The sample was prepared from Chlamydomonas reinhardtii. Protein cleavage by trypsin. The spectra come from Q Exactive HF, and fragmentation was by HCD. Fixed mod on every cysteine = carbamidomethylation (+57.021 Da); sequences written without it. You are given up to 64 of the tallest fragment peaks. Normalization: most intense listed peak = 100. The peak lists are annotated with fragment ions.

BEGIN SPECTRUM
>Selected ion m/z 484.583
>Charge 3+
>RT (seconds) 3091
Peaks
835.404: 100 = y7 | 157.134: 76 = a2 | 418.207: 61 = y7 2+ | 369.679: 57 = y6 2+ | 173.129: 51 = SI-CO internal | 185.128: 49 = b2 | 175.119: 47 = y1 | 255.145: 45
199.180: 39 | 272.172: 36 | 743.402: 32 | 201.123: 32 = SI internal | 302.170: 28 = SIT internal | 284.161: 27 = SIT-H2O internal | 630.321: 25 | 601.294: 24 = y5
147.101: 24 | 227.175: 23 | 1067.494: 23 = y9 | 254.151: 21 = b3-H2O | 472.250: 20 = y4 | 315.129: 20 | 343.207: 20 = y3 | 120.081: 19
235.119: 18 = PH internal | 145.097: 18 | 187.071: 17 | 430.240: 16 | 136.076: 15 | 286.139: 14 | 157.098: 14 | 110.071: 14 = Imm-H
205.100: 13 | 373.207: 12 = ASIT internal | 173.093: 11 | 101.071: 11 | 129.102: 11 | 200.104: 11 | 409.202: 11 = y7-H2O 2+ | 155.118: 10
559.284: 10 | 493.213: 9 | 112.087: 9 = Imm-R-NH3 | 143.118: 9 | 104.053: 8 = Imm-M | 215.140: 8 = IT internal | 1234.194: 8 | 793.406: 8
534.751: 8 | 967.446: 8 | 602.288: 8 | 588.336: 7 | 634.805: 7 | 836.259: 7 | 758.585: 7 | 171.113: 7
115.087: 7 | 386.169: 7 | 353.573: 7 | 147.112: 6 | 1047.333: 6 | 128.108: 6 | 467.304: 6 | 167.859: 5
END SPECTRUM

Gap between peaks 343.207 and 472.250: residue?
A difference of 129.043 is observed; it matches glutamate (E), residue mass 129.043.

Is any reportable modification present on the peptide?
No, there is none to report.

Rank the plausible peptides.
IASITMPHEEPAR
How sure: very likely

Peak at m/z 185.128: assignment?
Peak m/z 185.128 -> b2: the first 2 residues (IA), charge 1+.

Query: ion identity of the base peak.
The ion observed at m/z 835.404 is y7. It represents the last 7 residues (PHEEPAR), charge 1+.

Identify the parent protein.
Uncharacterized protein (CHLRE_12g486208v5, A0A2K3D2E8), residues 326 to 338.

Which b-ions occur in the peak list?
b2.